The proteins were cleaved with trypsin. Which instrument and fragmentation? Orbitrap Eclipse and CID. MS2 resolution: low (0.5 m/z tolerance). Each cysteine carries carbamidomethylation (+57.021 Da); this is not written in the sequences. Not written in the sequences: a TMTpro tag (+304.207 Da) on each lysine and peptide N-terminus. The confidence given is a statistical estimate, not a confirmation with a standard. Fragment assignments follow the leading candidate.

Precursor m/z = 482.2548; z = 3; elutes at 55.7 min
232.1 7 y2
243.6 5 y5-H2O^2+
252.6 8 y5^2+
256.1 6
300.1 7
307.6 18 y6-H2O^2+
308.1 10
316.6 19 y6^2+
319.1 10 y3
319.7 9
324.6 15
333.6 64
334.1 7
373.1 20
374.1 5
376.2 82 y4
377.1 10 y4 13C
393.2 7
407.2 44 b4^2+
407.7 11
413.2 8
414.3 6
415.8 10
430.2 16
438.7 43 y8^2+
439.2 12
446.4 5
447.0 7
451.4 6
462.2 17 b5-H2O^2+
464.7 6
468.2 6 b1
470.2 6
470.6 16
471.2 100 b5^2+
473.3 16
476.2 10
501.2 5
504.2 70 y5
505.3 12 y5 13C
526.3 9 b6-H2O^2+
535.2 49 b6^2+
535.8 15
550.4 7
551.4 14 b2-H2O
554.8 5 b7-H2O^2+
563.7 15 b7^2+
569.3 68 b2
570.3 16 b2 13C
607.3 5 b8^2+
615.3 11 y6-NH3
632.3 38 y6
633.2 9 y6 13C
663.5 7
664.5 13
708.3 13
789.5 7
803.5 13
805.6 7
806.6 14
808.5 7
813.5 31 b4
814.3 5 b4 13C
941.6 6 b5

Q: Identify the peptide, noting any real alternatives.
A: YTPFQQGSGR
How sure: secure, 99%